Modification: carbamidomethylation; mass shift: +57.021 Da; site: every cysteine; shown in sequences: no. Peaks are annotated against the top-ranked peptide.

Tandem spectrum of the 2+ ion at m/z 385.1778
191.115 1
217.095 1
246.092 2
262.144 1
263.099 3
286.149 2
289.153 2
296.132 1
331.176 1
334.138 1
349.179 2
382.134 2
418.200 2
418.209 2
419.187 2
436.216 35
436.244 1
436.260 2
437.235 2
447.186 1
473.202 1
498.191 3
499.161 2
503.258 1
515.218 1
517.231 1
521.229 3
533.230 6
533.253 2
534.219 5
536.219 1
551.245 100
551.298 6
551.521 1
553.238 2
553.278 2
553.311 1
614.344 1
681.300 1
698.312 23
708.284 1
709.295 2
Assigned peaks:
y5+: 551.245
y4+: 436.216
y6+: 698.312
y5-H2O+: 533.230
y5-NH3+: 534.219
y3+: 349.179
y4-H2O+: 418.209
y4-NH3+: 419.187
y3-H2O+: 331.176
b3+: 334.138
a2+: 191.115
Best candidate: AFDSSSR
Confidence: near certain, 98%
Matched intensity: 76%
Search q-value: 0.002
Observed mass: 768.341 Da
Order taken from the database: S5-R7

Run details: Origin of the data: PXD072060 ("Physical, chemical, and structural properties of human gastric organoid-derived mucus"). Organisms in this study: Homo sapiens and Sus scrofa domesticus. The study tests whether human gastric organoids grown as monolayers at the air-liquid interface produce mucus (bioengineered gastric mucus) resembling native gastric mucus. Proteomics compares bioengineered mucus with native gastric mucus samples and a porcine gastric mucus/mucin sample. Peptides were produced with trypsin as the protease. MS/MS acquired on Bruker Daltonics timsTOF series.